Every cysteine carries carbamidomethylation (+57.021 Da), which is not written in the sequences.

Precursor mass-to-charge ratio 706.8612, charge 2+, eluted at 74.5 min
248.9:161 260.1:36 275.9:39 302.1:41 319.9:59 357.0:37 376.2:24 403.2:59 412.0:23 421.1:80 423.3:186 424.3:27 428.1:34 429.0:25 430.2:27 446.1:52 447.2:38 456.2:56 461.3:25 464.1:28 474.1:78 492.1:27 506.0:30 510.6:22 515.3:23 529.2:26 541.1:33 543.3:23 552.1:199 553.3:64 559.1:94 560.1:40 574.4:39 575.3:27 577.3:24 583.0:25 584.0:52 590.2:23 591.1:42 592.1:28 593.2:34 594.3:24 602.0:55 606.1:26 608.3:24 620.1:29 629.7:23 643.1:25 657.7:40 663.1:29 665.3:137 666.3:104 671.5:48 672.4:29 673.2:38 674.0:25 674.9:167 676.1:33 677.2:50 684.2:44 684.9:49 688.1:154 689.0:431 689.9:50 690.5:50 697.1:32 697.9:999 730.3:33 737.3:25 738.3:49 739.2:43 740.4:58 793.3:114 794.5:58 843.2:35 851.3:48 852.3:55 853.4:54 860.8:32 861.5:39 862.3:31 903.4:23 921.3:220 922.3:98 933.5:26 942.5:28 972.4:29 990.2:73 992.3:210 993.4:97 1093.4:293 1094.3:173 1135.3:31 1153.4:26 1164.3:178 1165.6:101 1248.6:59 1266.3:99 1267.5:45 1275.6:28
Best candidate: M(ox)TATAQQLEYLK
ID confidence: very strong, 99%
Modifications: oxidation on M1
Explained intensity: 52%
Bonds covered: 10 of 11
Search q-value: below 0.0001
Protein: Adenine phosphoribosyltransferase (apt, Q8XD48)
Residues whose order the peaks leave open: M1-T2
Peaks accounted for:
y2: 260.1
y4: 552.1
y5: 665.3
y6: 793.3
y7: 921.3
y8: 992.3
y9: 1093.4
y10: 1164.3
b2: 248.9
b3: 319.9
b4: 421.1
b5: 492.1
b6: 620.1
b9: 990.2
b10: 1153.4
b11: 1266.3
y7-H2O: 903.4
b5-H2O: 474.1
b6-H2O: 602.0
b8-H2O: 843.2
b10-H2O: 1135.3
a5: 464.1
p-H2O(2+): 697.9
y4+i: 553.3
y6+i: 794.5
y7+i: 922.3
y8+i: 993.4
y9+i: 1094.3
b11+i: 1267.5

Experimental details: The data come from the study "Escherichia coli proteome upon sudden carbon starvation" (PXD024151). The origin of the sample is Escherichia coli. Sample conditions: material: cells. Digestion of the proteins employed trypsin. Instrument: LTQ Orbitrap Elite, CID. Low-resolution MS/MS; allow 0.5 m/z on fragment masses.